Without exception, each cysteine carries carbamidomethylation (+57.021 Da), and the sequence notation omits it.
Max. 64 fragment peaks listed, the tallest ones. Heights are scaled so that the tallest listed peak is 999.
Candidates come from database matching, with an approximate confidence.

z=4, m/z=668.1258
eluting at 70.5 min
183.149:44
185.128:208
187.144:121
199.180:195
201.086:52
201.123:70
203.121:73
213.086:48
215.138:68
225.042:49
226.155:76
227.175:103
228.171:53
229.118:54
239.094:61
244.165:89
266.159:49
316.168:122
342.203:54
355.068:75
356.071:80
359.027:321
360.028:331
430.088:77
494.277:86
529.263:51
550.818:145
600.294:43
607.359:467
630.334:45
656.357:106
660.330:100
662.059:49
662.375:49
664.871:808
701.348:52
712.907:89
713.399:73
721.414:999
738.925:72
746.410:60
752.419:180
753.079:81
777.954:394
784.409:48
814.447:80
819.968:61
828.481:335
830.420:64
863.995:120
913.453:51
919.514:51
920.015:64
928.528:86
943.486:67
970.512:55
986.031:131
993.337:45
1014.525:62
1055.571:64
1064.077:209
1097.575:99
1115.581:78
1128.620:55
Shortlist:
1. AIMVKGVDEATIIDILTKRNNAQR, very high, 99%
Molecular formula: C114H201N35O36S
Mass error: +1.7 ppm
Explained intensity: 69%
Backbone bonds with an ion: 14 of 23
From protein: Annexin A1 (ANXA1, P04083)
Species: Homo sapiens
Labelled peaks:
mz,ion
494.277,y(8)++
550.818,y(9)++
607.359,y(10)++
664.871,y(11)++
721.414,y(12)++
777.954,y(13)++
828.481,y(14)++
863.995,y(15)++
986.031,y(17)++
1064.077,y(19)++
752.419,y(20)+++
185.128,b(2)
316.168,b(3)
814.447,b(8)
943.486,b(9)
1014.525,b(10)
1115.581,b(11)
970.512,y(8)-NH3
656.357,y(11)-NH3++
819.968,y(14)-NH3++
919.514,y(16)-H2O++
1055.571,y(19)-NH3++
662.375,b(13)-H2O++
187.144,internal TI-CO
199.180,internal II-CO
201.086,internal EA
201.123,internal ID-CO
215.138,internal TI
227.175,internal II
228.171,internal VK
229.118,internal ID
342.203,internal IID
920.015,y(16)-H2O++ isotope

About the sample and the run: The biological material was derived from Homo sapiens. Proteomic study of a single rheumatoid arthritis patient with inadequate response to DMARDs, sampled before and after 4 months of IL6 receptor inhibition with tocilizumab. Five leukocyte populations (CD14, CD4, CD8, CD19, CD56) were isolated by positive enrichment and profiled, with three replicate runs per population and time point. The sample: clinical group: rheumatoid arthritis; material: CD14+ monocytes; method: LC-MS/MS Q Exactive. Protease for the digest: trypsin. Dissociation method: HCD.